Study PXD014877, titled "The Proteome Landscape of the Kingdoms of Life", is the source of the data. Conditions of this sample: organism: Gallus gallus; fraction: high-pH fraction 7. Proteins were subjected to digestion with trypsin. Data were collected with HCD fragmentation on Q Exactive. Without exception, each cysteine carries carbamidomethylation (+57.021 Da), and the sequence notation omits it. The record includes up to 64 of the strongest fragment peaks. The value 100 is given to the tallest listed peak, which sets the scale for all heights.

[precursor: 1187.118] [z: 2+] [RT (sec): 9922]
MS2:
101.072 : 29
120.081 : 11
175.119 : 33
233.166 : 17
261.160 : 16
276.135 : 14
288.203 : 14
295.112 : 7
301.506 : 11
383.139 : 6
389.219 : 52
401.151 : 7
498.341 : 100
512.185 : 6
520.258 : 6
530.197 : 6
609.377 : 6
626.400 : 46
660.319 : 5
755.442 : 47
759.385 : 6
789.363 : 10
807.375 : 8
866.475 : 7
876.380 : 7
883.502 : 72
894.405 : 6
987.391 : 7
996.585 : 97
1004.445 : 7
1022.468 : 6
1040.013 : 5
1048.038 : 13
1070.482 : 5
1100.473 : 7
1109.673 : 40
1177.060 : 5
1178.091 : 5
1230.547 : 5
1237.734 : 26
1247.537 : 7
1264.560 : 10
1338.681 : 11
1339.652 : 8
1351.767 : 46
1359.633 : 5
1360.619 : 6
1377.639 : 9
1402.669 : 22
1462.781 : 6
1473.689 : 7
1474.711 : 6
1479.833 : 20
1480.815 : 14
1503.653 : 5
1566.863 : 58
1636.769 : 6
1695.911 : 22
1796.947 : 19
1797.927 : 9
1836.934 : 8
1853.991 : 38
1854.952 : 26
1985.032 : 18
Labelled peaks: y1 +R = 175.12 | y2 +L = 288.20 | y4 +PL = 498.34 | y5 +Q = 626.40 | y6 +E = 755.44 | y7 +Q = 883.50 | y8 +L = 996.59 | y9 +I = 1109.67 | y10 +Q = 1237.73 | y11 +N = 1351.77 | y12 +Q = 1479.83 | y13 +S = 1566.86 | y14 +E = 1695.91 | y15 +T = 1796.95 | y16 +G = 1853.99 | y17 +M = 1985.03 | b2 +LF = 261.16 | b3 +Q = 389.22 | b4 +M = 520.26 | b7 +GTE = 807.38 | b8 +S = 894.41 | b9 +Q = 1022.47 | b11 +NQ = 1264.56 | b12 +I = 1377.64 | y5-17 = 609.38 | y7-17 = 866.48 | y12-17 = 1462.78 | y16-17 = 1836.93 | y18-18(2+) = 1048.04 | b6-18 = 660.32 | b7-18 = 789.36 | b8-18 = 876.38 | b9-18 = 1004.45 | b11-17 = 1247.54 | b12-18 = 1359.63 | b12-17 = 1360.62 | b13-17 = 1473.69 | a2 = 233.17 | p-18(2+) = 1178.09 | internal FQ = 276.14 | immonium Q = 101.07 | immonium F = 120.08
Proposed peptide: LFQMGTESQNQILQEQPLLR
Probability correct: 99%
Share of listed intensity explained: 84%; Protein: Lysine-specific demethylase (KDM3B, A0A8V0YN65); Position in protein: 185-204; Stretches of unproven order: L1-F2, P17-L18